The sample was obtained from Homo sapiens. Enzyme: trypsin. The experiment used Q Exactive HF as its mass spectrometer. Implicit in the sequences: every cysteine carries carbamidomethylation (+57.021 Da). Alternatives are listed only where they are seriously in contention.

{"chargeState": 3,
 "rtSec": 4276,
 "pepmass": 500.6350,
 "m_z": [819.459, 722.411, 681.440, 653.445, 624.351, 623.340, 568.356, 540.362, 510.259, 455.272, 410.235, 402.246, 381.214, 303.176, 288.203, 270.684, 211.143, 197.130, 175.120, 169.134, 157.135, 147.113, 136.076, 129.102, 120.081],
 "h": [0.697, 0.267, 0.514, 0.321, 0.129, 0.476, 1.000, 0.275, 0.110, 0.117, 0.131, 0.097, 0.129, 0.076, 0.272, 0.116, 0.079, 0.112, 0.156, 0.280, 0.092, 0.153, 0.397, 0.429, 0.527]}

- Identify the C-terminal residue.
  K (lysine).

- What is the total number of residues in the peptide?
  Length: 13 residues.

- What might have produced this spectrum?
  - LRQGLLPVLESFK | confident, 99%

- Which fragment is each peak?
  y1	147.113
y3	381.214
y4	510.259
y5	623.340
y6	722.411
y7	819.459
y7++	410.235
b4	455.272
b5	568.356
b6	681.440
y1-H2O	129.102
a5	540.362
a6	653.445
internal PV-CO	169.134
internal PV	197.130
internal LP	211.143
F immonium	120.081

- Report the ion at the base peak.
  The ion b5 gives the peak at m/z 568.356; it corresponds to the first 5 residues (LRQGL), charge 1+.

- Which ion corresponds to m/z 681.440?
  The m/z 681.440 peak is b6, meaning the first 6 residues (LRQGLL), charge 1+.